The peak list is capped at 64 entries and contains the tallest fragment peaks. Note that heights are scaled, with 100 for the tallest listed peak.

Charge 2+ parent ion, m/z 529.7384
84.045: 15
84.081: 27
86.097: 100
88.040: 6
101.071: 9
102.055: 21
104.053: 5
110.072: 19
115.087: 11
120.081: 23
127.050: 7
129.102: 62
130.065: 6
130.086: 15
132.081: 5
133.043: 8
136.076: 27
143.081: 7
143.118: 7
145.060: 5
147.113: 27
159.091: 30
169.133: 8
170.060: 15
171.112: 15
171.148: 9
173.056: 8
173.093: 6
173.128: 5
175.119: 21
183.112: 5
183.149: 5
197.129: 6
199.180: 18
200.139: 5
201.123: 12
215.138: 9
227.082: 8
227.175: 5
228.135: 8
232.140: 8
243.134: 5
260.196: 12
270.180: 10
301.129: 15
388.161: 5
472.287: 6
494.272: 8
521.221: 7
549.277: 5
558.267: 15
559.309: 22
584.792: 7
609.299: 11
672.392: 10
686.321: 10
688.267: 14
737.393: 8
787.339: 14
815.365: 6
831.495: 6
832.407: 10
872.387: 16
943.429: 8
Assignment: WGEQGYYR 99%
Molecular formula: C49H63N13O14; Calculated mass: 1057.4617 Da; Precursor error: +0.5 ppm; Bonds covered: 5 of 7; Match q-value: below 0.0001; From protein: Cysteine proteinase CG12163 (100123649, A0A7M7G8P9); Position in protein: 1009-1016; Protein's organism: Nasonia vitripennis; Observed mass: 1057.462 Da
Fragment ions:
mz,ion
159.091,W immonium
136.076,Y immonium
102.055,E immonium
175.119,y1
872.387,y7
558.267,y4
84.045,E-H2O immonium
686.321,y5
101.071,Q immonium
521.221,prec-NH3²⁺
815.365,y6

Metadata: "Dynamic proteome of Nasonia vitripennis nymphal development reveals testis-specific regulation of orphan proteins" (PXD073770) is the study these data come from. The sample analysed here came from Nasonia vitripennis. The digesting enzyme was trypsin. MS used: Q Exactive HF.